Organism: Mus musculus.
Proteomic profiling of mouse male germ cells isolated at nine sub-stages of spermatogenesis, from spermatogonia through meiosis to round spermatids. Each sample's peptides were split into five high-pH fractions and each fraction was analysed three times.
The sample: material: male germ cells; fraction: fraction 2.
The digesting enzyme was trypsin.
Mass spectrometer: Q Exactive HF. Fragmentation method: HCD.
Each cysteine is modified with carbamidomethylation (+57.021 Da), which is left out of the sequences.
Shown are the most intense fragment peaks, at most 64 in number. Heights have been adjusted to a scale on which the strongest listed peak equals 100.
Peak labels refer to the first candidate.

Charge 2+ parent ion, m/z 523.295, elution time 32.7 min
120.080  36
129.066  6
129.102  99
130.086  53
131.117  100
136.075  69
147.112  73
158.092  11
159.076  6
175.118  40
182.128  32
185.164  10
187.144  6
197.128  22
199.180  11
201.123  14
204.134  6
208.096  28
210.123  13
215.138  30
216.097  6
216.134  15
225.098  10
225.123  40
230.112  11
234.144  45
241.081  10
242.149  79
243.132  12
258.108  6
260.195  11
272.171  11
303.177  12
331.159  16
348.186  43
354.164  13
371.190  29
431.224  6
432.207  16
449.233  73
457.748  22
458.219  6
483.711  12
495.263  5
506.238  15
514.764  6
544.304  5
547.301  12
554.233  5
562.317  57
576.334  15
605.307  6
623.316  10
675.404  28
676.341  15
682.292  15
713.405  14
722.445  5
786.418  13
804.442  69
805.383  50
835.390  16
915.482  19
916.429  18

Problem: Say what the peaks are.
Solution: 147.112 is y1 +K, 234.144 is y2 +S, 348.186 is y3 +N, 449.233 is y4 +T, 225.123 is y4++, 562.317 is y5 +L, 675.404 is y6 +I, 804.442 is y7 +E, 242.149 is b2 +LQ, 371.190 is b3 +E, 129.102 is y1-H2O, 130.086 is y1-NH3, 216.134 is y2-H2O, 331.159 is y3-NH3, 431.224 is y4-H2O, 432.207 is y4-NH3, 544.304 is y5-H2O, 915.482 is y8-NH3, 457.748 is y8-H2O++, 354.164 is b3-NH3, 187.144 is int LT-CO, 197.128 is int LT-H2O, 215.138 is int LT, 216.097 is int TN, 230.112 is int QE-CO, 243.132 is int EI, 258.108 is int QE

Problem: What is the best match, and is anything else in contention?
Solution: LQEILTNSK - 0.99

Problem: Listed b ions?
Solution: b2 and b3.

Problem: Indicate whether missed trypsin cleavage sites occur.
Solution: It has none.

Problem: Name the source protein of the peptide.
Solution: GRIP1-associated protein 1 (Gripap1, Q8VD04), residues 597 to 605.